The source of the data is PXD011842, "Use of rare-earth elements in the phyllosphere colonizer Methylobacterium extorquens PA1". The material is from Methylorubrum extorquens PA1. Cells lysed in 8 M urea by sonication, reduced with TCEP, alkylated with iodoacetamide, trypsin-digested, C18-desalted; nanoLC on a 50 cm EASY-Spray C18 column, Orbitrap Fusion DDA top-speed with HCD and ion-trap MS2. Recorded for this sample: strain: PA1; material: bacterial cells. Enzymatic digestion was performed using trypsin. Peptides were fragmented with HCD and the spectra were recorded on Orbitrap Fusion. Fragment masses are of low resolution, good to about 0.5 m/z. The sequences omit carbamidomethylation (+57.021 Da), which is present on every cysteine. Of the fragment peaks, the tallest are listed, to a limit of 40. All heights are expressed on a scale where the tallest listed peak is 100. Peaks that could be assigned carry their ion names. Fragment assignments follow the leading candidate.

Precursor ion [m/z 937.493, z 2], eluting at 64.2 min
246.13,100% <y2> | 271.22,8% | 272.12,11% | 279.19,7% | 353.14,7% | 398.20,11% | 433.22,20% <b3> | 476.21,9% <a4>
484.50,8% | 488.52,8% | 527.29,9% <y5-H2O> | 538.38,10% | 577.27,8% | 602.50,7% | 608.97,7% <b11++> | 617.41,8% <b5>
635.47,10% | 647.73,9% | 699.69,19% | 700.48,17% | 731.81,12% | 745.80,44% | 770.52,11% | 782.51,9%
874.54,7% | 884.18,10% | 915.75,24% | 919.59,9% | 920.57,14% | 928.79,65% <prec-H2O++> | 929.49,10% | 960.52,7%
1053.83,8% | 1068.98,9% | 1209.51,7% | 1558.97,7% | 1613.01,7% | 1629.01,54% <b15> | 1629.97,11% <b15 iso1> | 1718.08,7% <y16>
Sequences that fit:
1. RFEALTNEALALPSDAR, probability 0.90
PTMs: none
Formula: C81H132N24O27
Calculated monoisotopic mass: 1872.9694 Da
Intensity explained: 46%
Backbone bonds with an ion: 5 of 16
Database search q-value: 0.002
Protein match: Chaperone protein HtpG (htpG, A9W1H7)
Position in protein: 48-64